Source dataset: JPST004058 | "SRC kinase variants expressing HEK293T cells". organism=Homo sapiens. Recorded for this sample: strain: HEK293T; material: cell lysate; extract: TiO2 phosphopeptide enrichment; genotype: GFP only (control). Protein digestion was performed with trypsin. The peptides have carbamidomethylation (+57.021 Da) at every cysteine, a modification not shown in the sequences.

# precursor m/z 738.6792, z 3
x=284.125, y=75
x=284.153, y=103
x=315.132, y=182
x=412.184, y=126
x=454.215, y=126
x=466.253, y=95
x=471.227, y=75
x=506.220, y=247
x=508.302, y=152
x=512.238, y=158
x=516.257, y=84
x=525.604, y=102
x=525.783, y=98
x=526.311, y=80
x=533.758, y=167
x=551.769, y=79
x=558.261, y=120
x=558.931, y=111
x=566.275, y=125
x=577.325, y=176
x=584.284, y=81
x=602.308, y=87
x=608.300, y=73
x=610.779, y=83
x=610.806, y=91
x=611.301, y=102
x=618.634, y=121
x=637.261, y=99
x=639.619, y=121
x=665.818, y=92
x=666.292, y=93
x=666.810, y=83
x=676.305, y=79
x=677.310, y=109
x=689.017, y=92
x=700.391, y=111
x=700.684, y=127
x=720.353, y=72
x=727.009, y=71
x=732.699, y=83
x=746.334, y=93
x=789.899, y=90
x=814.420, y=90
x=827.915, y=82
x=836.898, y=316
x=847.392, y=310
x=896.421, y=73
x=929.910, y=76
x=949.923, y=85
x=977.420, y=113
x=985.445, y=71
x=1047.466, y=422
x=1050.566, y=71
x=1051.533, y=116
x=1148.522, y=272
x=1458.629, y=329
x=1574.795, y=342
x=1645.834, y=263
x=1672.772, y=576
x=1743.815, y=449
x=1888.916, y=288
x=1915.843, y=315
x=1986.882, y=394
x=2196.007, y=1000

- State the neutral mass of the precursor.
  Using (m/z − 1.00728) × 3, the mass is 2213.016 Da.

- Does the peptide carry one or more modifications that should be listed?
  Yes - phosphorylation on S17.

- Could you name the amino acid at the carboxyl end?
  Arginine, written R.

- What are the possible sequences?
  QVAGDAPVEQATAETAS[+79.9663]PVHR (confidence 98%)

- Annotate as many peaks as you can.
  y15 1672.77, y16 1743.82, y9 1047.47, y19 1986.88, y15-H3PO4 1574.80, y13-H2O 1458.63, y15 2+ 836.90, y18 1915.84, y7 847.39, y19-H3PO4 1888.92, y10 1148.52, y16-H3PO4 1645.83, int AGDA 315.13, y5-H3PO4 577.33, y4 508.30, y6 746.33, y18-NH3 2+ 949.92, y17 2+ 929.91, int DAP 284.13, b5 471.23, b8-H2O 720.35, y19-NH3 2+ 985.45

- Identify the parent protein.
  Ras-responsive element-binding protein 1 (RREB1, Q92766), residues 1304 to 1324.

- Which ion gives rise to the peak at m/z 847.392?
  The peak at m/z 847.392 belongs to y7, i.e. the last 7 residues (TASPVHR), charge 1+.

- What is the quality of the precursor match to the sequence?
  Theoretical m/z 738.6777; mass error +2.0 ppm.

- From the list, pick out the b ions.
  b5.